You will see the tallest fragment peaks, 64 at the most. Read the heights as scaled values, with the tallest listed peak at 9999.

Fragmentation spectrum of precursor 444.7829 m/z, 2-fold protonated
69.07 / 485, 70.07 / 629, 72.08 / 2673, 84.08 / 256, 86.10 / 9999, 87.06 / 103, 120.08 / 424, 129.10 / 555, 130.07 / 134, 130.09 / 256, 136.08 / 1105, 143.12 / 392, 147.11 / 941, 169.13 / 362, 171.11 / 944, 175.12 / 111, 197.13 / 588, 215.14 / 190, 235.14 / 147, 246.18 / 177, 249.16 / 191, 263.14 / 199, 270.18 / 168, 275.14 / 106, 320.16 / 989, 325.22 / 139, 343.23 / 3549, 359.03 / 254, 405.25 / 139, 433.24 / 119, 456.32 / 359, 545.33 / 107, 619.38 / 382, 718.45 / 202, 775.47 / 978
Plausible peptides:
1) IGVYIPVK | 99%
PTMs: none; Calculated monoisotopic mass: 887.5480 Da; Mass error: +3.6 ppm; Explained intensity: 93%; Bond coverage: 7 of 7; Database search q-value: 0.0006; Source protein: Alanine racemase (Cthe_2697, A3DIW7); Residues: 198-205; Species: Acetivibrio thermocellus; Neutral mass: 887.551 Da; Order not fixed by the main ion series: none
What each peak is: 86.10 is immonium L/I, 343.23 is y3, 72.08 is immonium V, 136.08 is immonium Y, 320.16 is int GVY, 775.47 is y7, 171.11 is b2, 147.11 is y1, 70.07 is immonium P, 197.13 is int PV, 129.10 is y1-H2O, 143.12 is a2, 619.38 is y5, 169.13 is int PV-CO, 456.32 is y4, 130.09 is y1-NH3, 84.08 is immonium K-NH3, 718.45 is y6, 263.14 is int VY, 246.18 is y2, 270.18 is b3, 235.14 is int VY-CO, 405.25 is a4, 325.22 is y3-H2O, 433.24 is b4

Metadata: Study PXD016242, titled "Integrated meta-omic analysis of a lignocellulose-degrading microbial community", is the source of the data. Cells separated from substrate by centrifugation, bead-beating lysis, SDS-PAGE with each lane cut into 16 slices, in-gel trypsin digestion, C18 desalting; nanoLC-MS/MS on Q Exactive, 90 min gradient, data-dependent top-10, label-free quantification. Sample details: organism: SEM1b microbial consortium (Ruminiclostridium thermocellum, Coprothermobacter proteolyticus, Methanothermobacter thermautotrophicus and others); material: cells from culture; medium: spruce cellulose medium; time: 23 h. Enzymatic digestion was performed using trypsin. These are HCD spectra acquired on Q Exactive.